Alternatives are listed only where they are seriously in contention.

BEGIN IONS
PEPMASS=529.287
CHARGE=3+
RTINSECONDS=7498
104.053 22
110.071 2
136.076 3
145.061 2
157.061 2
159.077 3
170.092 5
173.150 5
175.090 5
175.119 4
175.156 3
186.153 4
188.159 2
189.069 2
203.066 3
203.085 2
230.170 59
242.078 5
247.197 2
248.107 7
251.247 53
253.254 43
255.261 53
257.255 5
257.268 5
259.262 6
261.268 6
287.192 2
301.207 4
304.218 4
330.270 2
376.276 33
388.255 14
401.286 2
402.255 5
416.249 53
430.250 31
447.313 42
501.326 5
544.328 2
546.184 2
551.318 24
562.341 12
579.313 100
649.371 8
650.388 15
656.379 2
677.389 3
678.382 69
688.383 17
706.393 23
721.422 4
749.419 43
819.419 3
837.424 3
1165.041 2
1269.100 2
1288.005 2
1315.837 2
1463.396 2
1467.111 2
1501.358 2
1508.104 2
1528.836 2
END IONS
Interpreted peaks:
m/z 376.276: y1
m/z 447.313: y2
m/z 562.341: y3
m/z 649.371: y4
m/z 706.393: y5
m/z 416.249: b1
m/z 579.313: b2
m/z 678.382: b3
m/z 749.419: b4
m/z 544.328: y3-H2O
m/z 688.383: y5-H2O
m/z 819.419: y6-H2O
m/z 388.255: a1
m/z 551.318: a2
m/z 650.388: a3
m/z 721.422: a4
m/z 145.061: internal GS
m/z 175.090: internal AM-CO
m/z 189.069: internal MG
m/z 203.066: internal SD
m/z 203.085: internal AM
m/z 104.053: imm(M)
m/z 136.076: imm(Y)
m/z 230.170: cleaved tag
Top candidate: (+229.16)-WYVAMGSDAK(+229.16) (confidence 0.75)
Observed mass: 1584.839 Da

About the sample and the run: The sample was obtained from Mytilus galloprovincialis. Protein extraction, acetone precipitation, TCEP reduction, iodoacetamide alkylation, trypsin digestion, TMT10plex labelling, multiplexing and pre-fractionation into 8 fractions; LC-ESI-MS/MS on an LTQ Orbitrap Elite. Recorded for this sample: material: oocytes; multiplexed conditions: seawater control, DMSO 1.5 M, ethylene glycol 1.5 M, each cryoprotectant with flash freezing or monitored slow freezing; fraction: 6. Protein digestion was performed with trypsin. Tandem mass spectra were obtained on LTQ Orbitrap Elite.